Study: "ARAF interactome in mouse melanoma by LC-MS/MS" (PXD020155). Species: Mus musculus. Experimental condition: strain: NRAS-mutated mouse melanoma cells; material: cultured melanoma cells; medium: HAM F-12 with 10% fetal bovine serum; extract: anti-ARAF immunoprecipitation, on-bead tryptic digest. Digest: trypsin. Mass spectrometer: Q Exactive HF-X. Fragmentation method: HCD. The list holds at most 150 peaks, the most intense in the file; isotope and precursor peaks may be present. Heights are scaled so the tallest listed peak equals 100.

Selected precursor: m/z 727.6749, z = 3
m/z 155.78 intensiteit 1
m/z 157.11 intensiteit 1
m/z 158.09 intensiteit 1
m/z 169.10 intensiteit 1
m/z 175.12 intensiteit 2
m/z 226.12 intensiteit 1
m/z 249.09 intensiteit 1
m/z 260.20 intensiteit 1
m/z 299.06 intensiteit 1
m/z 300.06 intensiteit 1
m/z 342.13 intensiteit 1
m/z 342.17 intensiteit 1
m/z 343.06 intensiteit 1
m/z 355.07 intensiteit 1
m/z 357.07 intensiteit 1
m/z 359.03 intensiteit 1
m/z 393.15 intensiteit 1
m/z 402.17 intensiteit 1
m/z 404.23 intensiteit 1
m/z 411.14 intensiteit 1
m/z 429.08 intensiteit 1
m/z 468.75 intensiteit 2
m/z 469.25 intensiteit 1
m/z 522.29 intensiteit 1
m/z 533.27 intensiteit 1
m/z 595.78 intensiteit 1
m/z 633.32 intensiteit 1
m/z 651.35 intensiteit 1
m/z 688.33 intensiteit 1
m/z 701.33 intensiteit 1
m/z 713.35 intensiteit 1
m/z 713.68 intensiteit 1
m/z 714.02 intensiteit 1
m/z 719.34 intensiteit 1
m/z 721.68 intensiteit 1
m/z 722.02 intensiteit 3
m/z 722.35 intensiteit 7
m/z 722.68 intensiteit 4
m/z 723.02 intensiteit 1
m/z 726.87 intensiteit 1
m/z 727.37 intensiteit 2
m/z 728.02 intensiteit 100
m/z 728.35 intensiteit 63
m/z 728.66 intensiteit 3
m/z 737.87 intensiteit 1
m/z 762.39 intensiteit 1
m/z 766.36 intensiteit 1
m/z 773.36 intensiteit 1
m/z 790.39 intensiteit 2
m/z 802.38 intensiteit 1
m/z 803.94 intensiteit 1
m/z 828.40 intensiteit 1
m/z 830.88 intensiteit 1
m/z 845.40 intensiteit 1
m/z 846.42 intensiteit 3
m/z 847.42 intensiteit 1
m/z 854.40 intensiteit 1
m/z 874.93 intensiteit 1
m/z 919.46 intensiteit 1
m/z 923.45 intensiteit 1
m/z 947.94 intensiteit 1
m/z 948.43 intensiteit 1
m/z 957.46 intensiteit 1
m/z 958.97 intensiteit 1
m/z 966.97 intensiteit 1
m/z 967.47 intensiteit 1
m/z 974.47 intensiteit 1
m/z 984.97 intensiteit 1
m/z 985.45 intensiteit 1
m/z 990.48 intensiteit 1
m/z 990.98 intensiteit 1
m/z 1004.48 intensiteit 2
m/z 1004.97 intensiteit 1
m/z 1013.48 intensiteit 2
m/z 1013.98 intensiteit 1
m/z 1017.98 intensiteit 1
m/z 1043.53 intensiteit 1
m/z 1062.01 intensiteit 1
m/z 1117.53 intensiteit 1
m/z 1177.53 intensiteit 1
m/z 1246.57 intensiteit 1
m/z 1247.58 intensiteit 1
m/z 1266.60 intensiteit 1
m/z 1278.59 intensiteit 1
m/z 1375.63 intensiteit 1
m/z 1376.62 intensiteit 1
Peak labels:
| m/z | ion |
|---|---|
| 846.42 | y8 |
| 923.45 | y17^2+ |
| 249.09 | b2 |
| 845.40 | y15^2+ |
| 966.97 | y18^2+ |
| 967.47 | y18^2+ 13C |
| 847.42 | y8 13C |
| 957.46 | y9-NH3 |
| 737.87 | y13^2+ |
| 828.40 | y8-H2O |
| 974.47 | y9 |
| 721.68 | p-H2O^3+ |
| 830.88 | b16-NH3^2+ |
| 260.20 | y2 |
| 393.15 | b4 |
Best hit: M(+15.99)TSGVSQGEWKQPTGSDELK (90%)
Mods: oxidation on M1 | Elemental formula: C91H145N25O35S | Calculated monoisotopic mass: 2180.0056 Da | Precursor error: -1.2 ppm | Protein: Trinucleotide repeat-containing gene 6B protein (Tnrc6b, Q8BKI2) | Residues: 539-558 | Organism: Mus musculus | Neutral mass: 2180.003 Da